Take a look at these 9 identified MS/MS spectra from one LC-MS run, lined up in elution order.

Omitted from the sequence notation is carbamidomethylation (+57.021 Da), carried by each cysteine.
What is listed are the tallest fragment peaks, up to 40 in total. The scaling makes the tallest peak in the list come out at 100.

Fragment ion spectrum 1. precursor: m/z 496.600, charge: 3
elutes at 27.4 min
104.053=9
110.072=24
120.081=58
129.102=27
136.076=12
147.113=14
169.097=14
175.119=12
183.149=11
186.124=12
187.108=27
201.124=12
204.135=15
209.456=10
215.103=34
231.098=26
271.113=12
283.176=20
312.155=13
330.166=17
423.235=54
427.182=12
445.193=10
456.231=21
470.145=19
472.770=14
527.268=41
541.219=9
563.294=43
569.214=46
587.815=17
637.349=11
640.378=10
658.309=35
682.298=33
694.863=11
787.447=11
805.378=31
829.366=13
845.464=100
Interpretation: VDVTEVPGKPGAYR - 99%
PTMs: none | Formula: C66H106N18O21 | Theoretical neutral mass: 1486.7780 Da | Backbone bonds with an ion: 7 of 13 | Protein's organism: Cupriavidus necator | Observed mass: 1486.778 Da | Order not shown by the fragments: T4-E5, P7-K9, P10-Y13
Assignments: 845.464 y8, 423.235 y8^2, 563.294 y5, 215.103 b2, 187.108 a2, 283.176 int(PGK), 587.815 y11^2, 330.166 int(VTE), 472.770 y9^2, 312.155 int(VTE-H2O), 175.119 y1, 136.076 imm(Y), 637.349 y12^2, 694.863 y13^2, 445.193 int(DVTE)
Further peaks fit a co-eluting peptide: HGCDVIFMASHGR (3+, m/z 496.23): 456.231 y4, 470.145 b4, 527.268 y5, 569.214 b5, 658.309 y6, 682.298 b6, 805.378 y7, 829.366 b7

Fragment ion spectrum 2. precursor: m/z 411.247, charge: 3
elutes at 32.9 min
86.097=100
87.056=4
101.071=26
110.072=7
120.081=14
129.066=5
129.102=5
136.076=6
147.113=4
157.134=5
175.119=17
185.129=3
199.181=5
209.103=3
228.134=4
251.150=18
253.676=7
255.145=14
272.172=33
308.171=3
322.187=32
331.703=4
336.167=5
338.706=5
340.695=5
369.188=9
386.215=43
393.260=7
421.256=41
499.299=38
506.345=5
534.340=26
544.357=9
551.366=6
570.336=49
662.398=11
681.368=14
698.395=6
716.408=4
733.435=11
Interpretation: LHAVLQALNPR - 99%
PTMs: none | Formula: C55H94N18O14 | Theoretical neutral mass: 1230.7197 Da | Backbone bonds with an ion: 9 of 10 | Protein's organism: Cupriavidus necator | Observed mass: 1230.719 Da | Order not shown by the fragments: L1-H2
Assignments: 86.097 imm(L/I), 570.336 y5, 386.215 y3, 421.256 b4, 499.299 y4, 272.172 y2, 322.187 b3, 534.340 b5, 101.071 imm(Q), 251.150 b2, 175.119 y1, 255.145 y2-NH3, 681.368 y6-NH3, 662.398 b6, 733.435 b7, 369.188 y3-NH3, 110.072 imm(H), 393.260 a4, 698.395 y6, 157.134 int(AL-CO), 506.345 a5, 228.134 int(LN), 716.408 b7-NH3, 331.703 b6^2, 87.056 imm(N), 308.171 int(HAV), 209.103 int(HA), 185.129 int(AL)

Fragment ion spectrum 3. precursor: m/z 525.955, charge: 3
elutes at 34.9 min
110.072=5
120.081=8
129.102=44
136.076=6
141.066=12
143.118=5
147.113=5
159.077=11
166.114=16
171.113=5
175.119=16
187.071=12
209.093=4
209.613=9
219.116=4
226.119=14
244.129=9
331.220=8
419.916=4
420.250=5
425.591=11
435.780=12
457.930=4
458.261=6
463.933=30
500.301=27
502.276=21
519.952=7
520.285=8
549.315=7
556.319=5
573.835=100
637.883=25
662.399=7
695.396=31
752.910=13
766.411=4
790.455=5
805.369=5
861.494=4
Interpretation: ADDKFEVVVLERR - 99%
PTMs: none | Formula: C69H114N20O22 | Theoretical neutral mass: 1574.8417 Da | Backbone bonds with an ion: 9 of 12 | Protein's organism: Cupriavidus necator | Observed mass: 1574.843 Da | Order not shown by the fragments: V8-E11
Assignments: 573.835 y9^2, 695.396 y11^2, 463.933 y11^3, 500.301 y8^2, 637.883 y10^2, 502.276 y12^3, 166.114 y2^2, 175.119 y1, 752.910 y12^2, 435.780 y7^2, 187.071 b2, 425.591 y10^3, 159.077 a2, 244.129 int(DK), 520.285 prec-H2O^3 isotope, 331.220 y2, 120.081 imm(F), 519.952 prec-H2O^3, 556.319 y4-NH3, 805.369 b7

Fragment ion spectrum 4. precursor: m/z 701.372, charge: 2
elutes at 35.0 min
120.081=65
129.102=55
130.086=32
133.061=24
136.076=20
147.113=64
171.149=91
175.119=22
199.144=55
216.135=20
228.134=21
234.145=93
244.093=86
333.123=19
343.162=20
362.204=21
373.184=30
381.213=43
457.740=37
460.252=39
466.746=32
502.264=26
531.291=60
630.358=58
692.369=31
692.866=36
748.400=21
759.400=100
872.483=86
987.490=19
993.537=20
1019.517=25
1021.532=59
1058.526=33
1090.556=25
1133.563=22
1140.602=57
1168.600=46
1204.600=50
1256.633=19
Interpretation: RTDVYLTTAFSK - 90%
PTMs: none | Formula: C63H100N16O20 | Theoretical neutral mass: 1400.7300 Da | Backbone bonds with an ion: 5 of 11 | Protein's organism: Cupriavidus necator | Observed mass: 1400.729 Da | Order not shown by the fragments: R1-D3, V4-L6, T7-A9
Assignments: 234.145 y2, 120.081 imm(F), 147.113 y1, 1021.532 b9, 1140.602 a10, 129.102 y1-H2O, 1168.600 b10, 381.213 y3, 692.866 prec-NH3^2, 130.086 y1-NH3, 466.746 b8-H2O^2, 692.369 prec-H2O^2, 373.184 b3, 502.264 b9-H2O^2, 748.400 b6, 993.537 a9, 136.076 imm(Y), 216.135 y2-H2O
Further peaks fit a co-eluting peptide: VVANM(+15.99)LEVAGVER (2+, m/z 701.87): 175.119 y1, 199.144 b2, 460.252 y4, 531.291 y5, 630.358 y6, 759.400 y7, 872.483 y8, 1019.517 y9, 1133.563 y10, 1204.600 y11

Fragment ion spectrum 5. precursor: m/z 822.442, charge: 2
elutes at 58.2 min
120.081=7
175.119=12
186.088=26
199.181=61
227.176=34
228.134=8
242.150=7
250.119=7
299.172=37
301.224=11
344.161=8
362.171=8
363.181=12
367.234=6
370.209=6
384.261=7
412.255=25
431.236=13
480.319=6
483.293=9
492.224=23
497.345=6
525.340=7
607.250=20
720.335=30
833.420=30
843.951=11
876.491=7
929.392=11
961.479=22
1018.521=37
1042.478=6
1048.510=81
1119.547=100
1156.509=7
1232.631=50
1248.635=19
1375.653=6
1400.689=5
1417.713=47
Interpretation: LIGQLASQILDEGMR - 99%
PTMs: none | Formula: C70H122N20O23S | Theoretical neutral mass: 1642.8712 Da | Backbone bonds with an ion: 11 of 14 | Protein's organism: Cupriavidus necator | Observed mass: 1642.869 Da | Order not shown by the fragments: G3-Q4, G13-M14
Assignments: 1119.547 y10, 1048.510 y9, 199.181 a2, 1232.631 y11, 1417.713 y13, 299.172 int(IGQ), 227.176 b2, 833.420 y7, 720.335 y6, 186.088 int(GQ), 412.255 b4, 492.224 y4, 961.479 y8, 607.250 y5, 175.119 y1, 363.181 y3, 525.340 b5, 242.150 int(QL), 384.261 a4, 370.209 int(GQLA), 497.345 a5, 1400.689 y13-NH3

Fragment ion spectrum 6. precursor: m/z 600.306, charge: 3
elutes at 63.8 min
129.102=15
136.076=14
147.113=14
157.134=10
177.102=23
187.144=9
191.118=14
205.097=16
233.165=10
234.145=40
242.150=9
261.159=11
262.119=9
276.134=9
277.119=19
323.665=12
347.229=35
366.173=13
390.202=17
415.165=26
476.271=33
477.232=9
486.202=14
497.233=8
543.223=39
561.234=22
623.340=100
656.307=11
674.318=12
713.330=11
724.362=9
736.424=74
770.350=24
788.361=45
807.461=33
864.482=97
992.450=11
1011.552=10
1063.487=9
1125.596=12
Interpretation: EGVM(+15.99)AGIGGFGALFELSK - 99%
PTMs: oxidation on M4 | Formula: C81H127N19O25S | Theoretical neutral mass: 1797.8971 Da | Backbone bonds with an ion: 11 of 17 | Protein's organism: Cupriavidus necator | Observed mass: 1797.896 Da | Order not shown by the fragments: E1-G6
Assignments: 623.340 y5, 864.482 y8, 736.424 y6, 788.361 b9, 234.145 y2, 543.223 b6-H2O, 347.229 y3, 476.271 y4, 807.461 y7, 415.165 b4-H2O, 770.350 b9-H2O, 177.102 int(GF-CO), 561.234 b6, 277.119 int(FE), 390.202 int(LFE), 205.097 int(GF), 129.102 y1-H2O, 147.113 y1, 486.202 b5-H2O, 674.318 b7, 1125.596 y11, 713.330 b8-H2O, 656.307 b7-H2O, 261.159 int(LF), 992.450 b11, 233.165 int(LF-CO), 1011.552 y9, 242.150 int(AGI), 724.362 b9-CH4SO, 276.134 int(FGA), 1063.487 b12, 262.119 int(GGF), 477.232 int(FELS), 497.233 b6-CH4SO

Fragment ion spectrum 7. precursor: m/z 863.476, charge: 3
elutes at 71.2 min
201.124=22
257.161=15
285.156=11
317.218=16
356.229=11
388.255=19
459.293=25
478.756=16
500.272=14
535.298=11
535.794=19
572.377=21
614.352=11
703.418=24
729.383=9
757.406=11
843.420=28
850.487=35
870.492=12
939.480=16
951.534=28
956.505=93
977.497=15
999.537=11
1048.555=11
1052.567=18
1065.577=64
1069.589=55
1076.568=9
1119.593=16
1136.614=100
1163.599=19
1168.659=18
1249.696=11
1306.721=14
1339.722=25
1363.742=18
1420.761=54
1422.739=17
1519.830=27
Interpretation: SLADKVDNLIVGGGIANTFMLAAGLK - 99%
PTMs: none | Formula: C115H194N30O35S | Theoretical neutral mass: 2587.4044 Da | Backbone bonds with an ion: 19 of 25 | Observed mass: 2587.406 Da | Order not shown by the fragments: S1-L2, A3-V6, G24-K26
Assignments: 1136.614 y11, 956.505 b9, 1065.577 y10, 1069.589 b10, 1420.761 y15, 850.487 y8, 843.420 b8, 951.534 y9, 1519.830 y16, 1339.722 b14, 459.293 y5, 703.418 y7, 201.124 b2, 572.377 y6, 388.255 y4, 1363.742 y14, 1168.659 b11, 1052.567 b10-NH3, 939.480 b9-NH3, 1119.593 y11-NH3, 478.756 b9^2, 317.218 y3, 1306.721 y13, 285.156 int(GGGI), 1048.555 y10-NH3, 1249.696 y12, 535.298 b10^2, 614.352 b6, 729.383 b7

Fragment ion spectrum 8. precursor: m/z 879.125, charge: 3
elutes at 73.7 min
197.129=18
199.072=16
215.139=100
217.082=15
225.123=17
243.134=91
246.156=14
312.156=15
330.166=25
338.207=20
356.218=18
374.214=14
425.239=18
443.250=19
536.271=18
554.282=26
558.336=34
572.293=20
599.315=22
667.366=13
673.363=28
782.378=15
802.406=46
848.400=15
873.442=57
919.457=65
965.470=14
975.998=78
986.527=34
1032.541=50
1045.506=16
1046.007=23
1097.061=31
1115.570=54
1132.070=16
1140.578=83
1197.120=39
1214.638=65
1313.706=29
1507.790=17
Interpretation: ELLSEILSDEGHVVELAENALQAR - 90%
PTMs: none | Formula: C113H187N31O41 | Theoretical neutral mass: 2634.3501 Da | Backbone bonds with an ion: 9 of 23 | Protein's organism: Cupriavidus necator | Observed mass: 2634.353 Da | Order not shown by the fragments: E1-L2, S8-N19, A20-L21, A23-R24
Assignments: 215.139 a2, 243.134 b2, 1140.578 y21^2, 975.998 y18^2, 919.457 y17^2, 873.442 prec-NH3^3, 1032.541 y19^2, 1197.120 y22^2, 558.336 y5, 1097.061 y20^2, 554.282 b5-H2O, 330.166 int(LSE), 338.207 b3-H2O, 572.293 b5, 443.250 b4, 356.218 b3, 425.239 b4-H2O, 225.123 b2-H2O, 199.072 int(SE-H2O), 1132.070 y21-NH3^2, 312.156 int(LSE-H2O), 217.082 int(SE), 246.156 y2, 374.214 y3, 667.366 b6-H2O

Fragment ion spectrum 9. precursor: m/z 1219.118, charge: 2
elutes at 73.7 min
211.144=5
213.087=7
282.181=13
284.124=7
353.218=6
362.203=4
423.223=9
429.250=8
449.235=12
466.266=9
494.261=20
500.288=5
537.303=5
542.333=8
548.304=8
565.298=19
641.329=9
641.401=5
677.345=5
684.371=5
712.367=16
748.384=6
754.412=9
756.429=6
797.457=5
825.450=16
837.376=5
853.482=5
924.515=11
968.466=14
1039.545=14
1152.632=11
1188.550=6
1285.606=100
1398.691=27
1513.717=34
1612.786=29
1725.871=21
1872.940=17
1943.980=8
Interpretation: APDPLAFLVDLPGYGYAEVSGSAK - 99%
PTMs: none | Formula: C113H169N25O35 | Theoretical neutral mass: 2436.2213 Da | Backbone bonds with an ion: 15 of 23 | Protein's organism: Cupriavidus necator | Observed mass: 2436.221 Da | Order not shown by the fragments: A1-D3, P4-L5, G13-Y14, G15-Y16, G21-K24
Assignments: 1285.606 y13, 1513.717 y15, 1612.786 y16, 1398.691 y14, 1725.871 y17, 494.261 b5, 565.298 b6, 1872.940 y18, 712.367 b7, 825.450 b8, 1039.545 b10, 968.466 y10, 282.181 int(PLA), 449.235 y5, 924.515 b9, 1152.632 b11, 466.266 a5, 641.329 int(PDPLAF), 423.223 int(PDPL), 429.250 int(PLAF), 548.304 y6, 542.333 int(PLAFL), 1943.980 y19, 284.124 b3, 213.087 int(PD), 748.384 y8, 1188.550 y12, 677.345 y7, 797.457 a8, 537.303 a6, 211.144 int(PL), 641.401 int(PLAFLV), 684.371 a7, 362.203 y4

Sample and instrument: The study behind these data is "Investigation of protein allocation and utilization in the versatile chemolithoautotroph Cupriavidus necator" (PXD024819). The sample analysed here came from Cupriavidus necator H16. The sample: strain: H16 (DSM 428); genome: GCA_000009285.2; material: whole cells; setting: chemostat steady state; medium: minimal medium, ammonium limitation (fructose carbon source); dilution rate: 0.25 per hour. Peptides were generated by digestion with trypsin. Mass spectrometer Q Exactive HF, fragmentation HCD.